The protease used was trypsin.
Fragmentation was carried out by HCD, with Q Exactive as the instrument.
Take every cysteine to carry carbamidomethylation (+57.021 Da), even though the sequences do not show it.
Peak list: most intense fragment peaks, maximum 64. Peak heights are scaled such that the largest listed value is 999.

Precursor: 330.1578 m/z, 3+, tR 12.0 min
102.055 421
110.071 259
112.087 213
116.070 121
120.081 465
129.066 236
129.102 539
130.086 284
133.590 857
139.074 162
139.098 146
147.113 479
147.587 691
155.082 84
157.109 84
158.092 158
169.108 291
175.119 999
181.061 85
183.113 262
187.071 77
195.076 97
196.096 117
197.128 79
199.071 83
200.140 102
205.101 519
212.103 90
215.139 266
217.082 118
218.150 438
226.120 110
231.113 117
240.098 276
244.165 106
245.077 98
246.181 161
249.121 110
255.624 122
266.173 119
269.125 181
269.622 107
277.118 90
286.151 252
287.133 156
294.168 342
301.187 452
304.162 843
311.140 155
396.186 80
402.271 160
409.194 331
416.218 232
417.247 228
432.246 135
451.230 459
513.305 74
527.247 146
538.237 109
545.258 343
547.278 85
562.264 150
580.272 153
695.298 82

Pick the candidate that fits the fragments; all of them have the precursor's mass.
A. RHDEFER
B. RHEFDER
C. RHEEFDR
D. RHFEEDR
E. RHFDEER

A

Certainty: 0.99
Fragment ions:
175.119	y1
304.162	y2
147.587	b2(2+)
205.101	b3(2+)
120.081	immonium F
451.230	y3
102.055	immonium E
294.168	b2
409.194	b3
110.071	immonium H
286.151	y2-H2O
112.087	immonium R-NH3
139.074	b2-NH3(2+)
158.092	y1-NH3
287.133	y2-NH3
580.272	y4
562.264	y4-H2O
266.173	a2
217.082	DE-CO internal
196.096	b3-H2O(2+)
226.120	y3(2+)
249.121	EF-CO internal
538.237	b4
269.622	b4(2+)
245.077	DE internal
277.118	EF internal
157.109	y1-H2O
695.298	y5